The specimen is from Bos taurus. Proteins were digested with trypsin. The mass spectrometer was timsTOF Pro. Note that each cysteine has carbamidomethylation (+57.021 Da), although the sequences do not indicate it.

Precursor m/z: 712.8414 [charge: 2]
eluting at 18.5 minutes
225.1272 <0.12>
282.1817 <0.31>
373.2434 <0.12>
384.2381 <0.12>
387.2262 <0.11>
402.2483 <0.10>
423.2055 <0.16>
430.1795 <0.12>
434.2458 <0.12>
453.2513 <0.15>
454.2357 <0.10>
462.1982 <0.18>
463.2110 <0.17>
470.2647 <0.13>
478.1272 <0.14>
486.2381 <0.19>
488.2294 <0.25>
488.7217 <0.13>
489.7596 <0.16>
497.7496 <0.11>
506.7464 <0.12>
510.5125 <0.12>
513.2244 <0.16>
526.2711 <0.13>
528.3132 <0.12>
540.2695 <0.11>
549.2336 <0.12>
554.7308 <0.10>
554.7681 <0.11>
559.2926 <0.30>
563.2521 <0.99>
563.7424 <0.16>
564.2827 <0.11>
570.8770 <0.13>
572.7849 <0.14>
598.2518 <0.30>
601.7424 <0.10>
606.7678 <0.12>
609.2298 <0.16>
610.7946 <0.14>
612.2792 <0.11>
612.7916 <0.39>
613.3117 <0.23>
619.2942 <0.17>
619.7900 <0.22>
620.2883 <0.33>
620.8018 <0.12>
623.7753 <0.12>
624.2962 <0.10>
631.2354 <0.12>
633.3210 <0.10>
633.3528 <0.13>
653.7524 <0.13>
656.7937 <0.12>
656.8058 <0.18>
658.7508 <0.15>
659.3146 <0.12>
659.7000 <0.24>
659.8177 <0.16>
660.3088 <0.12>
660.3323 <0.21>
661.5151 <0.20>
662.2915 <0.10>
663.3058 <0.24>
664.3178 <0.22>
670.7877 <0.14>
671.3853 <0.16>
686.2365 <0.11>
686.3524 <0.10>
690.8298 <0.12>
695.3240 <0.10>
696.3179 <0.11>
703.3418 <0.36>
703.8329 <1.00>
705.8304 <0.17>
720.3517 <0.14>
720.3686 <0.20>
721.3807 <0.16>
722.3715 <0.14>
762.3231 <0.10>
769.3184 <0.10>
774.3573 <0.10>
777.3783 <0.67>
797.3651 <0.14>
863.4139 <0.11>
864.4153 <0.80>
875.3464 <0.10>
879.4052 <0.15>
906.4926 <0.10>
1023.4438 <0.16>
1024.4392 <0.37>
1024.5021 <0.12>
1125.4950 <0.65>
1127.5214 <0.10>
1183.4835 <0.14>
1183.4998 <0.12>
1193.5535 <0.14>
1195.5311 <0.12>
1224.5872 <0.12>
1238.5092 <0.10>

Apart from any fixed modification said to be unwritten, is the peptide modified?
No, nothing to report.

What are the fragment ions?
y6+ 633.3210, y7+ +S 720.3686, y8+ +G 777.3783, y9+ +S 864.4153, y10+ +C 1024.4392, y11+ +T 1125.4950, y11++ 563.2521, y12++ +I 619.7900, y13++ +S 663.3058, b9+ 879.4052, b12+ +SNI 1193.5535, y7-NH3+ 703.3418, y11-NH3++ 554.7308, y12-H2O++ 610.7946, b3-H2O+ 282.1817, b8-H2O+ 774.3573, prec-H2O++ 703.8329, internal-SITC 462.1982, y12++ M+1 620.2883

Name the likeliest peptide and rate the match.
* VSITCSGSSSNIGR | secure, 99%

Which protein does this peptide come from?
Ig lamda chain variable region (A0A6B9SF49), residues 20 to 33; number of other genes with the same peptide: 3.